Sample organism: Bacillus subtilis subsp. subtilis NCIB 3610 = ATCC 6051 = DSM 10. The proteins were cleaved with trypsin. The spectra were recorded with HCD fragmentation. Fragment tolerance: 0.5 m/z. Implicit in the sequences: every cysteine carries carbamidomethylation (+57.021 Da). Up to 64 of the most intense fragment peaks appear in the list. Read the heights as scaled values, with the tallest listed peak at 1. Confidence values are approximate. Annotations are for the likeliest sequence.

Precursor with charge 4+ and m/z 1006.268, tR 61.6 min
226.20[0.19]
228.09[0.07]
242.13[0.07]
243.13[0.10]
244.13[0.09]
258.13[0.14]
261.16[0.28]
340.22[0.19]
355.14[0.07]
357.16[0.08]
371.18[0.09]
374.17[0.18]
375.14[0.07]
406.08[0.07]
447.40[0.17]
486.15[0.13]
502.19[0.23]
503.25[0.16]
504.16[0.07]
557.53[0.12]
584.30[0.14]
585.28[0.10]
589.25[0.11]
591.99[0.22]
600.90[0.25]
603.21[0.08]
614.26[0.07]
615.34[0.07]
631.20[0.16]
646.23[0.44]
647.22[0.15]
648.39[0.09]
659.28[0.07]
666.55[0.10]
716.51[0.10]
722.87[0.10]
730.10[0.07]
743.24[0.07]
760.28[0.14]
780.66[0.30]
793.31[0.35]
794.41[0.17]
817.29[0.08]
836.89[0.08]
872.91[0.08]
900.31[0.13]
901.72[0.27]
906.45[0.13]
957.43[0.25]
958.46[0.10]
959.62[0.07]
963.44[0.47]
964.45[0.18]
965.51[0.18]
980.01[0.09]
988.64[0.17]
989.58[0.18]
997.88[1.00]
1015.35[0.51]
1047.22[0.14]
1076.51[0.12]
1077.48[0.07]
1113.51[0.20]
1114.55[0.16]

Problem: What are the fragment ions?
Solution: 261.16 -> y2+ +NK | 374.17 -> y3+ +L | 502.19 -> y4+ +Q | 589.25 -> y5+ +S | 646.23 -> y6+ +G | 793.31 -> y7+ +F | 906.45 -> y8+ +L | 963.44 -> y9+ +G | 1076.51 -> y10+ +L | 997.88 -> y18++ | 1047.22 -> y19++ +V | 584.30 -> b5+ | 957.43 -> b8+ +PYI | 1113.51 -> b10+ +GV | 600.90 -> b11++ +S | 666.55 -> b12++ +M | 722.87 -> b13++ +L | 780.66 -> b14++ +D | 836.89 -> b15++ +L | 1015.35 -> b18++ +EQV | 357.16 -> y3-NH3+ | 375.14 -> y3+ 13C | 647.22 -> y6+ 13C | 794.41 -> y7+ 13C | 958.46 -> b8+ 13C | 964.45 -> y9+ 13C | 1077.48 -> y10+ 13C | 1114.55 -> b10+ 13C

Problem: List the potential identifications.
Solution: GQIERPYIGVSMLDLEQVPQNYQEGTLGLFGSQLNK (prob. 0.99)